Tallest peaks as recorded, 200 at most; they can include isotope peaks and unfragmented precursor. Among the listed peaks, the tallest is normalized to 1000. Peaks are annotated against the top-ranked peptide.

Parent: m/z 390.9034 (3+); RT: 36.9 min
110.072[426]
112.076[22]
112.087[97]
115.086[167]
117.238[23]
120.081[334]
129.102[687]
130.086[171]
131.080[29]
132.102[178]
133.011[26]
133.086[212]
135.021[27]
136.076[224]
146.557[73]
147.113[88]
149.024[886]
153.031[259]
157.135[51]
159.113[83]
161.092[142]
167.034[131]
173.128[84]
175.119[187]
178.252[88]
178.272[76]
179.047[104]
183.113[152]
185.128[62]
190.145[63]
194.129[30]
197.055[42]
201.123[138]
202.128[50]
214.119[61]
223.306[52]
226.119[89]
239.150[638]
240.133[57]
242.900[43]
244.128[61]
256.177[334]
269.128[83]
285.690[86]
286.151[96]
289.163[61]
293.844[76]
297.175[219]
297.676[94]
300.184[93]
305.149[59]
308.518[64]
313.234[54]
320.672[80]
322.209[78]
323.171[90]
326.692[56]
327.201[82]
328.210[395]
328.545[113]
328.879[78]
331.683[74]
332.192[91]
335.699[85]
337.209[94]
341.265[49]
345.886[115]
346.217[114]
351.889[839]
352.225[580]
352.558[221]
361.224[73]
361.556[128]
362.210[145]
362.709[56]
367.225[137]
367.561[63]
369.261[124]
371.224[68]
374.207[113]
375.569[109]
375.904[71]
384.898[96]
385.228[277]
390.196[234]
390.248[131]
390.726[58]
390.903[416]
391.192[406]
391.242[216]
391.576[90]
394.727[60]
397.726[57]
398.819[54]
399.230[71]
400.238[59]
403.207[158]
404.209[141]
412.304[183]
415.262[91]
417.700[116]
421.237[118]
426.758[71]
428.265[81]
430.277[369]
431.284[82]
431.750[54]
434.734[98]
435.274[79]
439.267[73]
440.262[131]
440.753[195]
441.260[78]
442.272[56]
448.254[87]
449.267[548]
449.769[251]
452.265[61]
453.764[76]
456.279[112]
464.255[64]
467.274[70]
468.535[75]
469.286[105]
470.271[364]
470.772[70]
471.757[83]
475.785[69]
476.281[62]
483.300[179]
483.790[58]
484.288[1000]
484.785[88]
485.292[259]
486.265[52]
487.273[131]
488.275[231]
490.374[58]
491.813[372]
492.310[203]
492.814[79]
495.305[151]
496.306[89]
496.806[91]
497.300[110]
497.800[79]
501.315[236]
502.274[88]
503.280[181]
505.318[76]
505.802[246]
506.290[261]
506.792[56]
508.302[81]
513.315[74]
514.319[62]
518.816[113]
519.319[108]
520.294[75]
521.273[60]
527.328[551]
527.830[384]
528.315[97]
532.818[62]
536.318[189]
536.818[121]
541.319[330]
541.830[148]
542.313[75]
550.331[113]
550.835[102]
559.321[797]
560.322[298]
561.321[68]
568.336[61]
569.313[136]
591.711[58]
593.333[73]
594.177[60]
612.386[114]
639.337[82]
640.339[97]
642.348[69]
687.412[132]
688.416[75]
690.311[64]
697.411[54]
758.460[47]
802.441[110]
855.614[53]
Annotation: 112.09 [Imm-R-NH3], 120.08 [b2-NH3(2+)], 161.09 [y2], 239.15 [b2-NH3], 256.18 [b2], 335.70 [y6-NH3(2+)], 341.27 [a3], 362.21 [b6-H2O(2+)], 362.71 [b6-H2O(2+) M+1], 369.26 [b3], 384.90 [prec-H2O(3+)], 385.23 [prec-NH3(3+)], 390.90 [prec(3+)], 391.24 [prec(3+) M+1], 391.58 [prec(3+) M+2], 430.28 [y4], 431.28 [y4 M+1], 440.26 [b7-H2O(2+)], 440.75 [b7-NH3(2+)], 449.27 [b7(2+)], 449.77 [b7(2+) M+1], 470.27 [internal ERLA], 484.29 [b4], 485.29 [b4 M+1], 496.81 [b8-H2O(2+)], 497.30 [b8-NH3(2+)], 497.80 [b8-NH3(2+) M+1], 513.32 [internal RLDK], 527.33 [internal KERL], 532.82 [b9-NH3(2+)], 536.32 [y9(2+)], 536.82 [y9(2+) M+1], 559.32 [y5], 560.32 [y5 M+1], 561.32 [y5 M+2], 612.39 [b5], 687.41 [y6], 688.42 [y6 M+1], 802.44 [y7]
Match: VRLDKERLAA, 0.99
Modifications: none
Formula: C50H91N17O15
Calculated monoisotopic mass: 1169.6881 Da
Mass error: +0.3 ppm
Explained intensity: 33%
Backbone bonds with an ion: 8 of 9
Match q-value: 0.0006
From protein: Parafibromin (CDC73, Q6P1J9)
Protein positions: 146-155
Precursor neutral mass: 1169.688 Da
Order not fixed by the main ion series: none

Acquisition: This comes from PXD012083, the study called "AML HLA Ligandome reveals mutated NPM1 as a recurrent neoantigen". The sample analysed here came from Homo sapiens. Sample conditions: clinical group: acute myeloid leukemia; extract: HLA-bound peptides (immunoprecipitation). Was there a digestion step? No, the peptides were measured without protease treatment. Precursor fragmentation: HCD.